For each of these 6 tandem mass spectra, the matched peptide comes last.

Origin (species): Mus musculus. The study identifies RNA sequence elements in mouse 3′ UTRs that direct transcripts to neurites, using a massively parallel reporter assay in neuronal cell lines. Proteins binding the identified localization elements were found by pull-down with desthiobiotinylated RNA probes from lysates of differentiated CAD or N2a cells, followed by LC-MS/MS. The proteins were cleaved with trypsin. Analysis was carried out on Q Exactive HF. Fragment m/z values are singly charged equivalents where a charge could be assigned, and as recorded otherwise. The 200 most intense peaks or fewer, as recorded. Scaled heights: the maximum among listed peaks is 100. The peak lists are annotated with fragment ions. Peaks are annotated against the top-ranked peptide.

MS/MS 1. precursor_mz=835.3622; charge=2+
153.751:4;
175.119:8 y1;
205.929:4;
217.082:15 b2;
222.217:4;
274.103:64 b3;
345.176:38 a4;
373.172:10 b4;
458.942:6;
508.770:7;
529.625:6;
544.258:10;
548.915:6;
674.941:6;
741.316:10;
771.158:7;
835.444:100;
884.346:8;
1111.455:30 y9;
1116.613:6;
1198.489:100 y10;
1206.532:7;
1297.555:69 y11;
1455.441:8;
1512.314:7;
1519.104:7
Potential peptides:
1. SEGVVSGEDYEEVDR [very likely, 90%]

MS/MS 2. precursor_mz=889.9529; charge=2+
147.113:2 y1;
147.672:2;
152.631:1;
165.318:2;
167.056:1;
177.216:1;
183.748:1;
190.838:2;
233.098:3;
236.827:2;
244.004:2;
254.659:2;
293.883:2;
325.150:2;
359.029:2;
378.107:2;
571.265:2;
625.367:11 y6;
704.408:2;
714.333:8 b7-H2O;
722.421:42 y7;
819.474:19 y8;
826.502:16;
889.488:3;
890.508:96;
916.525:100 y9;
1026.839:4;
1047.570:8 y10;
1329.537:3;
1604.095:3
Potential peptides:
1. TTIEESAMPPPPPQGVK [very likely, 90%]

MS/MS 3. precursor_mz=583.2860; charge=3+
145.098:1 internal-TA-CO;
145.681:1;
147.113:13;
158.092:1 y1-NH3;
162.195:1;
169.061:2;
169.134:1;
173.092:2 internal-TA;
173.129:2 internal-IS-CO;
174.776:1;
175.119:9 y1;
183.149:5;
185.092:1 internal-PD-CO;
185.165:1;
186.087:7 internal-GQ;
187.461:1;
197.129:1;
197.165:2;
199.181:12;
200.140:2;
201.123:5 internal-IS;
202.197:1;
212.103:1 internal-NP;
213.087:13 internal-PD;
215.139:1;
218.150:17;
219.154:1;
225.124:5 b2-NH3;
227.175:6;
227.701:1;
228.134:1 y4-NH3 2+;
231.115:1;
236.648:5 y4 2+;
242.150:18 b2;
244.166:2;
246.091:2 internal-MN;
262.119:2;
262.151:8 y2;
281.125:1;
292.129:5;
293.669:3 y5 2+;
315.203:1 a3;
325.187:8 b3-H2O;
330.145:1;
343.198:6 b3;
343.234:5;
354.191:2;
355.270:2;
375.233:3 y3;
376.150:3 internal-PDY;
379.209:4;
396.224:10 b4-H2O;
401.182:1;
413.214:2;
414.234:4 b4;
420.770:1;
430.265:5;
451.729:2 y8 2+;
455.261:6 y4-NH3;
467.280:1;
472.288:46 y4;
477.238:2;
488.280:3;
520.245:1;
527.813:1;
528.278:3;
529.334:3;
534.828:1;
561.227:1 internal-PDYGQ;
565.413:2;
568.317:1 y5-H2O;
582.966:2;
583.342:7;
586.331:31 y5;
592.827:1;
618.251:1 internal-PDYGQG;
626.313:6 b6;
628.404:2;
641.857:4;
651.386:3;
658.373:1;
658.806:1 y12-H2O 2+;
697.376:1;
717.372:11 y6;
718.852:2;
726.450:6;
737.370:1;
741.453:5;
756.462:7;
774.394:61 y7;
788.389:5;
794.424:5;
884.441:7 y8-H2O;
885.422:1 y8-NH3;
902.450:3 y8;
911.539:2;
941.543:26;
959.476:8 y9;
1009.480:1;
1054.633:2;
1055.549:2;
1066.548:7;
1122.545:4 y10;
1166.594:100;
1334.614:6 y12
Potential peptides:
1. LQTAPDYGQGMNPISR [near certain, 99%]

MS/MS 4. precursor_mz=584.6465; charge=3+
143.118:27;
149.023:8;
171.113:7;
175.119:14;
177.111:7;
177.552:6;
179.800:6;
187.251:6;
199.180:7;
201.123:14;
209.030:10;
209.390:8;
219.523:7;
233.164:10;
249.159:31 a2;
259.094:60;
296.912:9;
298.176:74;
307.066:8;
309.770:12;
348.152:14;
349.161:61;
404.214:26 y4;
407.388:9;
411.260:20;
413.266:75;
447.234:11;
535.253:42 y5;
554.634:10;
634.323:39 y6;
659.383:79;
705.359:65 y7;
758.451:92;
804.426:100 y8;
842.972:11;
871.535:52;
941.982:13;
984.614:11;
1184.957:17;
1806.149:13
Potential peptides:
1. LYTAAVDTIVAVMAEGK [very likely, 90%]

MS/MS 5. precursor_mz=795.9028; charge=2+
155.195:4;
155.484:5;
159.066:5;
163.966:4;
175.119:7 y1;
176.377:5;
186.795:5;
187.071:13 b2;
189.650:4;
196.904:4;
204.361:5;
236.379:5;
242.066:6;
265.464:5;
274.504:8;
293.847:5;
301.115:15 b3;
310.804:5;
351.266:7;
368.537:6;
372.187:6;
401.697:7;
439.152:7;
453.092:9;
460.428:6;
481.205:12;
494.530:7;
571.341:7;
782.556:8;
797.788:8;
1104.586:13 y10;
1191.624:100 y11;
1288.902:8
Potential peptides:
1. GENVSTTEVEAVLSR [very likely, 90%]

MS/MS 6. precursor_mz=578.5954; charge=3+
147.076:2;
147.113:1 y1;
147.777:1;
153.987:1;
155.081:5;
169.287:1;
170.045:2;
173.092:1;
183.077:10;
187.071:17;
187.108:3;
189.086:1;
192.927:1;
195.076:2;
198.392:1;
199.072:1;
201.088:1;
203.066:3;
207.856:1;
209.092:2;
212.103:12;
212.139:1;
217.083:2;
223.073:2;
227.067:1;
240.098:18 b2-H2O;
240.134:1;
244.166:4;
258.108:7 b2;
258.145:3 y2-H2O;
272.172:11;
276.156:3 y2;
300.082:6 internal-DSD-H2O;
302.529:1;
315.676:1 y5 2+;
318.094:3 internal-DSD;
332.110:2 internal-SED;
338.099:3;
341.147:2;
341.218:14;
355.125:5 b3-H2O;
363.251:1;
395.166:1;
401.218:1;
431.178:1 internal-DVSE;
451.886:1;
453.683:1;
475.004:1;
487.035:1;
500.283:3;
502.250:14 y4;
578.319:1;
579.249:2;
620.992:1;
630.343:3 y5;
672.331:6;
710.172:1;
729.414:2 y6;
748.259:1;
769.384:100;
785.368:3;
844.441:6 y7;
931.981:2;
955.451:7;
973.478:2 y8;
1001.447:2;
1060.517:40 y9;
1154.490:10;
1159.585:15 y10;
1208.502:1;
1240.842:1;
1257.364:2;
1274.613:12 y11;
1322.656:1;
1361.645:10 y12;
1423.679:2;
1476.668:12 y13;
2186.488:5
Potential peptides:
1. EQDSDVSEDVKPEEK [near certain, 99%]